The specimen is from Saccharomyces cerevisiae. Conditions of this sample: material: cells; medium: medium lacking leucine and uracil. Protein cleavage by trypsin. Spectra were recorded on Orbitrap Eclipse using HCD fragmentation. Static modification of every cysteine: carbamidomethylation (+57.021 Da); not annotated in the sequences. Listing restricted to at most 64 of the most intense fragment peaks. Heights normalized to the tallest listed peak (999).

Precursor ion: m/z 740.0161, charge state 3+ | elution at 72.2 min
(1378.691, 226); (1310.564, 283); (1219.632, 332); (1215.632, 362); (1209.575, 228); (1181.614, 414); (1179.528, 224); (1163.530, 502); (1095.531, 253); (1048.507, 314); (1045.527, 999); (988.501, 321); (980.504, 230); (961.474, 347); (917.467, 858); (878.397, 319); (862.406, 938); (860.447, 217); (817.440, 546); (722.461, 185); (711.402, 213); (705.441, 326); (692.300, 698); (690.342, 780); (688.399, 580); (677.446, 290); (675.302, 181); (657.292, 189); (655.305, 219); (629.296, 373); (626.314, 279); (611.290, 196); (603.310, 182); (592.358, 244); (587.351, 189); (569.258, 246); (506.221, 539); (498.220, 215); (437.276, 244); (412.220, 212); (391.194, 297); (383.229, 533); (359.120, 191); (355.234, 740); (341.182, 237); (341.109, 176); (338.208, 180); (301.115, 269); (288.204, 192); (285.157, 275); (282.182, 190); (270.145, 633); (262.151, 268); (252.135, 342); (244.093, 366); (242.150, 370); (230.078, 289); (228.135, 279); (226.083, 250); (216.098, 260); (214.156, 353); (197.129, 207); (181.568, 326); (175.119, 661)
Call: NDAFDK(ac)YLNDYETEK(ac)IR (fairly high, 90%)
Modified residues: acetylation on K6 and acetylation on K15
Calculated monoisotopic mass: 2217.0226 Da
Mass error: +1.7 ppm
Bonds covered: 10 of 16
Protein match: Mitochondrial inner membrane m-AAA protease component YTA12 (YTA12, P40341)
Residues the ladder does not order: N1-D2, F4-L8, E14-K15
Explained peaks:
y1	175.119
b2	230.078
y2	288.204
b3	301.115
y4	587.351
y5	688.399
b11-H2O++	692.300
y6	817.440
y7	980.504
y8	1095.531
y9	1209.575